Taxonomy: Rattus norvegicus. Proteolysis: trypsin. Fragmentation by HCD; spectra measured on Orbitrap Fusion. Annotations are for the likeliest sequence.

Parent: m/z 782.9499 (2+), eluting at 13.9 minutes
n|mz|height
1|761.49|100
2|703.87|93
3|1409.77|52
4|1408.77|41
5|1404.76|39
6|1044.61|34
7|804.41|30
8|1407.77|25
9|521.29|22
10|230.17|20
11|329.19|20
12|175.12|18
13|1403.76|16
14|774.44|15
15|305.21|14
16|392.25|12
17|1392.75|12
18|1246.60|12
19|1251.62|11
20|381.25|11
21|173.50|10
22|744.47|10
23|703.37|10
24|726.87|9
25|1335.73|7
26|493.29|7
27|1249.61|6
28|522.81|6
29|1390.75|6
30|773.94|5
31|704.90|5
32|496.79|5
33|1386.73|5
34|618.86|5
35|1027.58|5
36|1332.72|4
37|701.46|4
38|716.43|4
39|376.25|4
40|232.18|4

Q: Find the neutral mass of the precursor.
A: Neutral mass: 1563.885 Da; formula: (m/z − 1.00728) × 2.

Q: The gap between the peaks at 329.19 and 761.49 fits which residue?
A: Measured gap 432.30 versus residue mass 432.30: a match to lysine (K) with a TMTpro tag.

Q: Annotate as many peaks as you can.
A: y1 +R = 175.12 | y3 +PG = 329.19 | y4 +K[+304.2071] = 761.49 | y4^2 = 381.25 | y7 +PAD = 1044.61 | y7^2 = 522.81 | b1 +[+304.2071]-S = 392.25 | b2 +E = 521.29 | b5 +PAD = 804.41 | b6^2 +K[+304.2071] = 618.86 | y4-NH3 = 744.47 | y7-NH3 = 1027.58 | a2 = 493.29 | parent-H2O^2 = 773.94 | parent-NH3^2 = 774.44 | int(PADK[+304.2071]) = 716.43 | whole tag = 305.21

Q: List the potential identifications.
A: [+304.2071]-SEPADK[+304.2071]PGR (very high, 99%)

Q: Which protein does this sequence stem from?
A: Microtubule-associated protein 1S (Map1s, P0C5W1), residues 814 to 822.